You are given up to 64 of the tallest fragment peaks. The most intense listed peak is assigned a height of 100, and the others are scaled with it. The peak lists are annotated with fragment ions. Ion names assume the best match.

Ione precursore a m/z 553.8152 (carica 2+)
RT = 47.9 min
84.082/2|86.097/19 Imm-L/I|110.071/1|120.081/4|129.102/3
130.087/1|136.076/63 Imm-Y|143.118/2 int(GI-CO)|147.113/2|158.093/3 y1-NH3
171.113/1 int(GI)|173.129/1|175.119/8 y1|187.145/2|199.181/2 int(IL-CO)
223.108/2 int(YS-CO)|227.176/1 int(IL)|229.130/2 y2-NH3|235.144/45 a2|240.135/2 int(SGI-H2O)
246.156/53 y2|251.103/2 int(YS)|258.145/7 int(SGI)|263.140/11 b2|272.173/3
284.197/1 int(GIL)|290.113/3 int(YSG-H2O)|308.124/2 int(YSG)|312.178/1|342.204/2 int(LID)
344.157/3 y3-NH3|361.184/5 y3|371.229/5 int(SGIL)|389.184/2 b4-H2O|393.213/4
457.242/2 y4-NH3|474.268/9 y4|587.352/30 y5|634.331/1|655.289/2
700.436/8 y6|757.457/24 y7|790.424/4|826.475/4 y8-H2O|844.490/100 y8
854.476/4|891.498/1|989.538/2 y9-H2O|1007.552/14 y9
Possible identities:
1. VYSGILIDAR | 99%
Mods: none
Formula: C50H83N13O15
Precursor error: +2.4 ppm
Source protein: OmpA family protein (FUT82_08765, A0A0B7GWQ9)
Residues: 158-167
Observed mass: 1105.616 Da

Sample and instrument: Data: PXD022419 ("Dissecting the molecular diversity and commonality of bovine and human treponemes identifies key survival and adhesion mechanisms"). The digestion used trypsin. What were the spectra measured on? Q Exactive.